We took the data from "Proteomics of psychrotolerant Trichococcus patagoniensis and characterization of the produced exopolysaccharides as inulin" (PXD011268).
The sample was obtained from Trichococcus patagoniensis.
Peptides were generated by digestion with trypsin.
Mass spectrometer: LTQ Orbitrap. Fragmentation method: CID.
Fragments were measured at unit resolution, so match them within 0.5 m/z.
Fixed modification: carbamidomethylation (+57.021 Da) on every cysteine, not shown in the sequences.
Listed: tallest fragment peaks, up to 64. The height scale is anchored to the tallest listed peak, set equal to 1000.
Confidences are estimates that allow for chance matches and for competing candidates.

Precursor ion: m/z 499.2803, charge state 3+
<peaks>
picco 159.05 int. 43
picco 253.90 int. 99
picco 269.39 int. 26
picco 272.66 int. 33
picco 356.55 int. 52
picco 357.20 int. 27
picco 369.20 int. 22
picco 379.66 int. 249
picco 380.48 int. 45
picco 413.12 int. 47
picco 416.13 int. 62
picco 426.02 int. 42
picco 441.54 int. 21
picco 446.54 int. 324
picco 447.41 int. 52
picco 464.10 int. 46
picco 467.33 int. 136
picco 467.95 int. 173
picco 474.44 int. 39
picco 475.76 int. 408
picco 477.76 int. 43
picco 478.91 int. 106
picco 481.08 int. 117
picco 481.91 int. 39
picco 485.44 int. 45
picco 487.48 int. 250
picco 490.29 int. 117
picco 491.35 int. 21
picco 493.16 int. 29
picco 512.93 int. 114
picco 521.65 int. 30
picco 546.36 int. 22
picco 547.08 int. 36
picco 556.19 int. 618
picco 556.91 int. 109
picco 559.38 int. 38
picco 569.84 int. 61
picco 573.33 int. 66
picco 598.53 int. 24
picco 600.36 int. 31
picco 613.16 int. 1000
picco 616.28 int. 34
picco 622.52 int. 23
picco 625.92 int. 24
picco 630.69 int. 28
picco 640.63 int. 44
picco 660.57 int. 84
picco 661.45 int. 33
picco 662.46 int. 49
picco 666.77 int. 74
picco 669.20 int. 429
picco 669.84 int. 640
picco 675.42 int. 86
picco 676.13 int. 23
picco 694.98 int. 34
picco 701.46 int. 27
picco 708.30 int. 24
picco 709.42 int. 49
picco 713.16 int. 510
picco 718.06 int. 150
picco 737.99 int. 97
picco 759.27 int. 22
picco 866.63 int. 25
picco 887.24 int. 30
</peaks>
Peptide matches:
  ASLLSHEGKNNVVK | 0.99
Modified residues: none
Calculated mass: 1494.8154 Da
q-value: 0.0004
Protein match: Beta sliding clamp (C8U37_11353, A0A2T5IIJ4)
Position in protein: 279-292
Measured neutral mass: 1494.819 Da
Order not fixed by the main ion series: H6-E7, N10-V12
Annotation: 159.05 = b2+; 253.90 = y7+++ or b3-H2O+; 379.66 = y7++; 446.54 = y12+++; 475.76 = y13+++; 512.93 = y9++; 556.19 = y10++; 573.33 = y5+; 613.16 = y11++; 625.92 = b12++; 660.57 = y12-H2O++; 669.84 = y12++; 675.42 = b13++; 701.46 = y6+; 713.16 = y13++